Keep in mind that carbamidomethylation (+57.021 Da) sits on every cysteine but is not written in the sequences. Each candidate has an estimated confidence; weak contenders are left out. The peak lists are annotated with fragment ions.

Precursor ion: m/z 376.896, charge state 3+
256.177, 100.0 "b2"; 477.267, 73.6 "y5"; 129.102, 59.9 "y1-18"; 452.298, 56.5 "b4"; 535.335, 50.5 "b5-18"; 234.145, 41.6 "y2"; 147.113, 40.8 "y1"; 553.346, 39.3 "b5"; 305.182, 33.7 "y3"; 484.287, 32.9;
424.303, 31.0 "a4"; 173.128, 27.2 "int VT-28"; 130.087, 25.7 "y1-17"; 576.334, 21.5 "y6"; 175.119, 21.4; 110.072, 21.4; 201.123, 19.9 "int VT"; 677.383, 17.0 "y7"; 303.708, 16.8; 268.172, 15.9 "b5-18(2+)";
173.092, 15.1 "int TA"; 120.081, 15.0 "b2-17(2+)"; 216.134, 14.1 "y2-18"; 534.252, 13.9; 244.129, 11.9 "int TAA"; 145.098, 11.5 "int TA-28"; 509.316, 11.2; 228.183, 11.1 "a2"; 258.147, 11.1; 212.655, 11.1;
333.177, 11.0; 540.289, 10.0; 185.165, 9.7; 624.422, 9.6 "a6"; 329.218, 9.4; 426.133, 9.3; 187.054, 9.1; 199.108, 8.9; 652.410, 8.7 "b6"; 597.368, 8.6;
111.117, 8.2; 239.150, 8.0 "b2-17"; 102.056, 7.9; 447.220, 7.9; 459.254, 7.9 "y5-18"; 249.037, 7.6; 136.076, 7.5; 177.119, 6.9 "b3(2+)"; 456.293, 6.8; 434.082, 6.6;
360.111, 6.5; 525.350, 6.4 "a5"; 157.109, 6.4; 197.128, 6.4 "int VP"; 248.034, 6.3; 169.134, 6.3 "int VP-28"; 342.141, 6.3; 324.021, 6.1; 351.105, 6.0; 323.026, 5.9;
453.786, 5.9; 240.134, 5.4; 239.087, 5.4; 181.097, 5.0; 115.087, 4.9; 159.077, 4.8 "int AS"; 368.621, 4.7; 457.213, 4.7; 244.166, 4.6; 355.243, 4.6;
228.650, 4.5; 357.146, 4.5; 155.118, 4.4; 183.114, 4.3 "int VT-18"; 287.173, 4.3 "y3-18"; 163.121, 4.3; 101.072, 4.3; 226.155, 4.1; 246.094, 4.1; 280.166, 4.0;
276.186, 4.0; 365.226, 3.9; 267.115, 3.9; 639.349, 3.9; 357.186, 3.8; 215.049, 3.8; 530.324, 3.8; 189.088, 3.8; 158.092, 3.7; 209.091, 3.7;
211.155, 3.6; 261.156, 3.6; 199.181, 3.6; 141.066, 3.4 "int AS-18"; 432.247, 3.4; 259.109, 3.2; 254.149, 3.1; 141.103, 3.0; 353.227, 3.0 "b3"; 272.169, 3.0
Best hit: RVPVTVTAASK
Assignment confidence: 99%
Alternatives: none
Modified residues: none
Molecular formula: C49H89N15O15
Cleavages seen: 8 of 10
Protein's organism: Mus musculus

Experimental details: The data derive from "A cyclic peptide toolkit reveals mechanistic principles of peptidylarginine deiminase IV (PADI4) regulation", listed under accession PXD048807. Sample origin: Mus musculus. The sample: strain: E14 mouse embryonic stem cells; material: cell lysate; genotype: stable expression of human PADI4; extract: cyclic peptide pull-down. The proteins had been digested by trypsin. Instrument: Q Exactive (fragmentation by HCD).